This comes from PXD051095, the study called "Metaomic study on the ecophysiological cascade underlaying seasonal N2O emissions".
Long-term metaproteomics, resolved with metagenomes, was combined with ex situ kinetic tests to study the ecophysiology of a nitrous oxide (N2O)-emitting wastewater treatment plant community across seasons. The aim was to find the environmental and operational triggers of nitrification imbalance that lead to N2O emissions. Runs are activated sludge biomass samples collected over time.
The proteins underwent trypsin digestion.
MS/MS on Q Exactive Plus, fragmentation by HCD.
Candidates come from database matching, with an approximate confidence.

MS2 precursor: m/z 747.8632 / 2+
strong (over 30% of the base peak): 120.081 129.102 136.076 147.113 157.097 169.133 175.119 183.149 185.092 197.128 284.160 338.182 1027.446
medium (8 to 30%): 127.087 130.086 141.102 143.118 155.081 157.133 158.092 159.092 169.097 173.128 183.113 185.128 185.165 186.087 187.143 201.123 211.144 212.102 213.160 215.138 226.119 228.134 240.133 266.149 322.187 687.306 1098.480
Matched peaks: 136.076 Y immonium | 338.182 y2 | 120.081 F immonium | 175.119 y1 | 284.160 b3 | 169.133 int PV-28 | 185.092 b2 | 197.128 int PV | 157.097 a2 | 1027.446 y8 | 266.149 b3-18 | 226.119 int PQ | 185.165 int VI-28 | 169.097 int AP | 141.102 int AP-28 | 687.306 y5 | 158.092 y1-17 | 185.128 int IA | 157.133 int IA-28 | 1098.480 y9 | 213.160 int VI
Ranking:
* SPVIAPQDSFDYR 0.99
Share of listed intensity explained: 66% | Bonds covered: 7 of 12 | Neutral mass: 1493.712 Da